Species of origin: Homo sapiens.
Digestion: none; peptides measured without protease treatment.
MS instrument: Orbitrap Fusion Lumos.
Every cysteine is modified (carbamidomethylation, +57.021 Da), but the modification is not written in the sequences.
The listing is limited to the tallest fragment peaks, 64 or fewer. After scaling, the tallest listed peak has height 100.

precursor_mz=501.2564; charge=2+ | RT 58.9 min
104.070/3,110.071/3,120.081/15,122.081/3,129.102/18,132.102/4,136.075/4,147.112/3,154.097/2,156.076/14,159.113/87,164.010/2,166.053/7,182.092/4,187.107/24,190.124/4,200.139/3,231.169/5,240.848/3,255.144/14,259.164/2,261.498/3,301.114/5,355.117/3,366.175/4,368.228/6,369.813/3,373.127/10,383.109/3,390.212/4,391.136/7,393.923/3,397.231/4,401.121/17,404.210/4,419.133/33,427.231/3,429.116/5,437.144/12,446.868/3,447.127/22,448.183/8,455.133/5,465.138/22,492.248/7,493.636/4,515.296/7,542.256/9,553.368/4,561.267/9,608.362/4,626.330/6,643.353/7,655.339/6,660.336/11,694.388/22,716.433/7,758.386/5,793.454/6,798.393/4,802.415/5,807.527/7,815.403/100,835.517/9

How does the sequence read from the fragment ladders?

Neutral mass 1000.498 Da (precursor m/z 501.2564, 2+).

y series (read from the C-terminus; start 19.018, water plus a proton):
y1 156.076: +137.058 = H
y2 255.144: +99.068 = V
y3 368.228: +113.084 = L/I
y4 515.296: +147.068 = F
y5 643.353: +128.057 = Q
y6 758.386: +115.033 = D
y7 815.403: +57.017 = G
Last y -> MH+ (whole peptide): 186.10 = perhaps S + V (order unknown)

What the steps support is <gap 186.10>GDQFLVH; they leave the rest open. L stands for leucine or isoleucine, which have the same mass.

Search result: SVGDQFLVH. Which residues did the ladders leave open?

- SV: calculated 186.100, observed 186.10
Calculated mass 1000.498 Da; observed 1000.498 Da.

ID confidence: almost certain
Annotation: y1 = 156.076; y2 = 255.144; y3 = 368.228; y4 = 515.296; y5 = 643.353; y6 = 758.386; y7 = 815.403; b2 = 187.107; y5-NH3 = 626.330; a2 = 159.113; precursor-H2O^2 = 492.248; internal GDQ = 301.114; internal GDQF = 448.183; imm(H) = 110.071; imm(F) = 120.081